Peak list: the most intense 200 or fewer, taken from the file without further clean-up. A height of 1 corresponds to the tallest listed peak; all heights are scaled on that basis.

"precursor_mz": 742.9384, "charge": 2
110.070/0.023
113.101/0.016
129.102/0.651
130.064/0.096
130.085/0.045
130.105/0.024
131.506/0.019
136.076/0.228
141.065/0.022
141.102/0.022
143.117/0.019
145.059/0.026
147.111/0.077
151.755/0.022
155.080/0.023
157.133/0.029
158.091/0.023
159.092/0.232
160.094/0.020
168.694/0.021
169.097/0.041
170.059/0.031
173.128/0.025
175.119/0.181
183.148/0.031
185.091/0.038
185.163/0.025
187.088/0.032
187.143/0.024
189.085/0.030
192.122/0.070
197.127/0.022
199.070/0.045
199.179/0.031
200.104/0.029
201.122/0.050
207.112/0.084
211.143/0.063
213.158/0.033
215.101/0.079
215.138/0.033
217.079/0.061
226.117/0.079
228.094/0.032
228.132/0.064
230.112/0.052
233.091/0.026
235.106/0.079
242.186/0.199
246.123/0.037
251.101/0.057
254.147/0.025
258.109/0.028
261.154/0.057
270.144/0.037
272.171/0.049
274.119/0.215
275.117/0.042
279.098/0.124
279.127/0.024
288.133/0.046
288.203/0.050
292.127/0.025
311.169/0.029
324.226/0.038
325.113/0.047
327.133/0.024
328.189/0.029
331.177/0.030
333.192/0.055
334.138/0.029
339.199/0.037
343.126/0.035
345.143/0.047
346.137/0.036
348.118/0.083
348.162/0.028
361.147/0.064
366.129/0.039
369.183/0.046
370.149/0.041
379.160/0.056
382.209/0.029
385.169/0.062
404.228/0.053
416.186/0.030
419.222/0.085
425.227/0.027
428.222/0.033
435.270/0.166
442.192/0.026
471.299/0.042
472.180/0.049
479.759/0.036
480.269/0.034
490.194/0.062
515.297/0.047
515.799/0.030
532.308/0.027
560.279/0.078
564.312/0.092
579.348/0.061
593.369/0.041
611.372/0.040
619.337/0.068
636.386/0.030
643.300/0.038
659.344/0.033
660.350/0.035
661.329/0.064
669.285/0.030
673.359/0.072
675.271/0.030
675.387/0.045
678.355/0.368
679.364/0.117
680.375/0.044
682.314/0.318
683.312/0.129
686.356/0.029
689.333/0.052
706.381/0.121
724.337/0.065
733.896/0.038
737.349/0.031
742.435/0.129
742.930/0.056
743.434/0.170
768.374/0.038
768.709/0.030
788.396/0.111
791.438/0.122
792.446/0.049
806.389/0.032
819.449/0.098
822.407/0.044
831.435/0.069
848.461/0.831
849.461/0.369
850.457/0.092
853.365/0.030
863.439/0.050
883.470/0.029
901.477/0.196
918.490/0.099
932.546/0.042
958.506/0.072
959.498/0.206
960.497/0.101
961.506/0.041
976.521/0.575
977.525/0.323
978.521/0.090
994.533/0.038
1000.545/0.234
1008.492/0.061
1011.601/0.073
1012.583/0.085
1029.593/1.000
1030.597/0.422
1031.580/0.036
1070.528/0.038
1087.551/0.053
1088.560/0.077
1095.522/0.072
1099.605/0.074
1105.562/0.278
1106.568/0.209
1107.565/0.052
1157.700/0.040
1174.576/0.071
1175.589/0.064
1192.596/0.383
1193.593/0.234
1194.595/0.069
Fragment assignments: 147.111 y1, 261.154 y2, 419.222 y4, 532.308 y5, 619.337 y6, 706.381 y7, 819.449 y8, 932.546 y9, 1029.593 y10, 515.297 y10^2, 1157.700 y11, 579.348 y11^2, 215.101 b2, 328.189 b3, 129.102 y1-H2O, 130.085 y1-NH3, 689.333 y7-NH3, 1011.601 y10-H2O, 1012.583 y10-NH3, 742.930 precursor^2, 130.105 y1-H2O 13C, 515.799 y10^2 13C, 1030.597 y10 13C
Top candidate: VDLKPLLSSLSANK - 0.99
Modified residues: none
Intensity explained: 21%
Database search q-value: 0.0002
Protein's organism: Mus musculus
Precursor neutral mass: 1483.862 Da
Probable second peptide in the scan: GSFSEQGINEFLR (2+), giving 145.059 b2, 175.119 y1, 288.203 y2, 292.127 b3, 379.160 b4, 435.270 y3, 564.312 y4, 678.355 y5, 791.438 y6, 848.461 y7, 976.521 y8, 1105.562 y9, 1192.596 y10

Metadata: The origin of the sample is Mus musculus. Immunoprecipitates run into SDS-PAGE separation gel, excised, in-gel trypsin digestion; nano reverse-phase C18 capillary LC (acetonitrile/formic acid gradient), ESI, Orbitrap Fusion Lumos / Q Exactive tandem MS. Experimental condition: strain: HEK293T; material: immunoprecipitate from cells. Digestion was done with trypsin. Instrument = Orbitrap Fusion Lumos; fragmentation = HCD.